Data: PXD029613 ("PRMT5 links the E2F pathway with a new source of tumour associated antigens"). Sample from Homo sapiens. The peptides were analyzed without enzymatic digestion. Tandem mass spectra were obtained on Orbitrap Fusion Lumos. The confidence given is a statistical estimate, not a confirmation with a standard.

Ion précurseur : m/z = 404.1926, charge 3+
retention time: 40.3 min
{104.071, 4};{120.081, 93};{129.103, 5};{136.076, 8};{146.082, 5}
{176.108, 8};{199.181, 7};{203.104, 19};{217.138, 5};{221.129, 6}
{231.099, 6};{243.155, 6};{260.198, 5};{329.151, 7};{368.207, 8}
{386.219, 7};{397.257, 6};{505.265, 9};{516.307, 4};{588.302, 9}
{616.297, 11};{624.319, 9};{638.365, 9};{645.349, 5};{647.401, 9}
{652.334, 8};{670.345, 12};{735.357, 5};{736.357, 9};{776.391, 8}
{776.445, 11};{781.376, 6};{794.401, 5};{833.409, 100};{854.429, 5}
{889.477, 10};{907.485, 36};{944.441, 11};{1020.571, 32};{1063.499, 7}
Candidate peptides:
  FTEPNRHFY: 0.98
Mods: none | Mass error: -0.6 ppm | Share of listed intensity explained: 53% | Backbone bonds with an ion: 4 of 8 | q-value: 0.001 | Species: Homo sapiens | Observed mass: 1209.556 Da | Order not shown by the fragments: T2-E3, N5-H7, F8-Y9
Ions assigned:
120.081,immonium F
136.076,immonium Y
203.104,internal-TE-CO
221.129,a2
231.099,internal-TE
329.151,y2
505.265,internal-PNRH
652.334,internal-PNRHF
736.357,y5
833.409,y6
944.441,y7-H2O
1063.499,y8